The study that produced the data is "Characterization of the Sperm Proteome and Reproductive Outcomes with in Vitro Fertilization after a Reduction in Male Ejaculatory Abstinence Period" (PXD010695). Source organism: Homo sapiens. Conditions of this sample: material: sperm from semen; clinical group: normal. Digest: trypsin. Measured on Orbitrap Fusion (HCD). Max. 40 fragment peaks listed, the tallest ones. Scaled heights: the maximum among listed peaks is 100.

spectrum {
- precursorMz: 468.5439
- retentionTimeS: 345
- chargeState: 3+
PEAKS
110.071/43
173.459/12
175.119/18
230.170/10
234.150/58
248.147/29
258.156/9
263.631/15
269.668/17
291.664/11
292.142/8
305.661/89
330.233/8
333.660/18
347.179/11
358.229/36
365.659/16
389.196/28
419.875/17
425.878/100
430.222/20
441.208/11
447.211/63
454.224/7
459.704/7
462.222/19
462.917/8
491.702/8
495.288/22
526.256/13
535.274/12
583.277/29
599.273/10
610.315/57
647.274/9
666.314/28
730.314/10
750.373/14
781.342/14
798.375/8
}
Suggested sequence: [+229.1629]-QHDM[+15.9949]GHM[+15.9949]MR, probability 0.45 or [+229.1629]-QHDM[+15.9949]GHMM[+15.9949]R, probability 0.40 or [+229.1629]-QHDMGHM[+15.9949]M[+15.9949]R, probability 0.15
The fragments leave the site open.
Protein match: Fibronectin (FN1, P02751)
Species: Homo sapiens
Observed mass: 1402.610 Da
Labelled peaks for the leading candidate: 175.119 = y1; 647.274 = y5; 358.229 = b1; 495.288 = b2; 248.147 = b2^2+; 610.315 = b3; 305.661 = b3^2+; 389.196 = y3-CH4SO; 526.256 = y4-CH4SO; 583.277 = y5-CH4SO; 730.314 = y6-CH4SO; 750.373 = b5-CH4SO; 330.233 = a1; 447.211 = precursor-CH4SO^3+; 110.071 = Imm-H; 230.170 = tag ion